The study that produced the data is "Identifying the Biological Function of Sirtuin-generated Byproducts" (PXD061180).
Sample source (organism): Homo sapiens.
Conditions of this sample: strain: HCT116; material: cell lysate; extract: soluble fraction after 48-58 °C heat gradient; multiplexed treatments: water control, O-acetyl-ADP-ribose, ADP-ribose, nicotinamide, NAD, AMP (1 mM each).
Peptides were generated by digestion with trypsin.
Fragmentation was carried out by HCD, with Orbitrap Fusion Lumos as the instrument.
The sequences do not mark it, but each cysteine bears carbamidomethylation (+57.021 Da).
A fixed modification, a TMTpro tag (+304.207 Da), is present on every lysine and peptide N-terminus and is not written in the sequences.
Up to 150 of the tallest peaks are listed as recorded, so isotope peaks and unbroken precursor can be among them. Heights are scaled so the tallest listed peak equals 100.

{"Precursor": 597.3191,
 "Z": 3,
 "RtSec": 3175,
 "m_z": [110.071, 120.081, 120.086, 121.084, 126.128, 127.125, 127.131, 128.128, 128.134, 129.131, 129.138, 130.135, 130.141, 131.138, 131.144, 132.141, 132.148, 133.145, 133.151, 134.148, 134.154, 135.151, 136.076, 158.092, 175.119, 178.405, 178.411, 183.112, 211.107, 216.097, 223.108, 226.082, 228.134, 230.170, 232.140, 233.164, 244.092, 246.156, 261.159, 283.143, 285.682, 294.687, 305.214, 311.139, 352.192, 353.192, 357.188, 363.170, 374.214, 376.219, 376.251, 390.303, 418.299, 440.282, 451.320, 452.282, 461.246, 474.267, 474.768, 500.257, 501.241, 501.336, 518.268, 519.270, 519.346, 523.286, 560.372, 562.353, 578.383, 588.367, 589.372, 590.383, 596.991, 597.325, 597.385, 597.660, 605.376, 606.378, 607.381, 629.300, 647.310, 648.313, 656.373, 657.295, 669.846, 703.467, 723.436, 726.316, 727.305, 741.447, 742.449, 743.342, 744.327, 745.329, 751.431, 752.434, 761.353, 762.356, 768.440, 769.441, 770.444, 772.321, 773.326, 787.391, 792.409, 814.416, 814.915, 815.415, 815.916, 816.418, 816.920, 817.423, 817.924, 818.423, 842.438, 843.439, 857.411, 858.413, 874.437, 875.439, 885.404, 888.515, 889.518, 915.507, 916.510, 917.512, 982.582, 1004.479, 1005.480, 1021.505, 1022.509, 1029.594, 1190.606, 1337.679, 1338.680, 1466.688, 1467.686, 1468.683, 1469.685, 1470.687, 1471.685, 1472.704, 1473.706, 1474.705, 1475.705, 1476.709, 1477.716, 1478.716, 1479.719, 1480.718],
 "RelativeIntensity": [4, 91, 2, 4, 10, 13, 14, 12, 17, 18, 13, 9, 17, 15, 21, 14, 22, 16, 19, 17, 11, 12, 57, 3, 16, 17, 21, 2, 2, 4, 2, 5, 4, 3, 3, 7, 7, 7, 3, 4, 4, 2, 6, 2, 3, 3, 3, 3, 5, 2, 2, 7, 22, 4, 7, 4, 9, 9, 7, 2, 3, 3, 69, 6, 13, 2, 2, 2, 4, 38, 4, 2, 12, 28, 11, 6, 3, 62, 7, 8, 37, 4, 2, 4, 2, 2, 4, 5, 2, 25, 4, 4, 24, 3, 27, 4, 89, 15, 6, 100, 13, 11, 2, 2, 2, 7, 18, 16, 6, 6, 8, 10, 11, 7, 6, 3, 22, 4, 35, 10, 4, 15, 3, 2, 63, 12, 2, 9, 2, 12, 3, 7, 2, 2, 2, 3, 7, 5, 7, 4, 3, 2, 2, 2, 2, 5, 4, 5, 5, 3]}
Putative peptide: ITSYFLNEGSQAR
Confidence: 99%
Calculated monoisotopic mass: 1788.9331 Da
Protein match: Ribonuclease H2 subunit A (RNASEH2A, O75792)
Species: Homo sapiens
Order not fixed by the main ion series: none
Fragment ions:
* 175.119 = y1
* 246.156 = y2
* 374.214 = y3
* 461.246 = y4
* 518.268 = y5
* 647.310 = y6
* 761.353 = y7
* 874.437 = y8
* 1021.505 = y9
* 418.299 = b1
* 519.346 = b2
* 606.378 = b3
* 769.441 = b4
* 916.510 = b5
* 1029.594 = b6
* 158.092 = y1-NH3
* 357.188 = y3-NH3
* 500.257 = y5-H2O
* 501.241 = y5-NH3
* 629.300 = y6-H2O
* 743.342 = y7-H2O
* 744.327 = y7-NH3
* 857.411 = y8-NH3
* 1004.479 = y9-NH3
* 501.336 = b2-H2O
* 588.367 = b3-H2O
* 751.431 = b4-H2O
* 390.303 = a1
* 578.383 = a3
* 741.447 = a4
* 888.515 = a5
* 216.097 = internal SQ
* 226.082 = internal NE-H2O
* 228.134 = internal LN
* 233.164 = internal FL-CO
* 244.092 = internal NE
* 261.159 = internal FL
* 283.143 = internal YF-CO
* 311.139 = internal YF
* 120.081 = immonium F
* 136.076 = immonium Y
* 305.214 = intact tag
* 126.128 = reporter
* 127.125 = reporter
* 127.131 = reporter
* 128.128 = reporter
* 128.134 = reporter
* 129.131 = reporter
* 129.138 = reporter
* 130.135 = reporter
* 130.141 = reporter
* 131.138 = reporter
* 131.144 = reporter
* 132.141 = reporter
* 132.148 = reporter
* 133.145 = reporter
* 133.151 = reporter
* 134.148 = reporter
* 134.154 = reporter
* 135.151 = reporter
* 121.084 = immonium F+i
* 519.270 = y5+i
* 589.372 = b3-H2O+i
* 607.381 = b3+i
* 648.313 = y6+i
* 742.449 = a4+i
* 745.329 = y7-NH3+i
* 752.434 = b4-H2O+i
* 762.356 = y7+i
* 770.444 = b4+i
* 858.413 = y8-NH3+i
* 875.439 = y8+i
* 889.518 = a5+i
* 917.512 = b5+i
* 1005.480 = y9-NH3+i
* 1022.509 = y9+i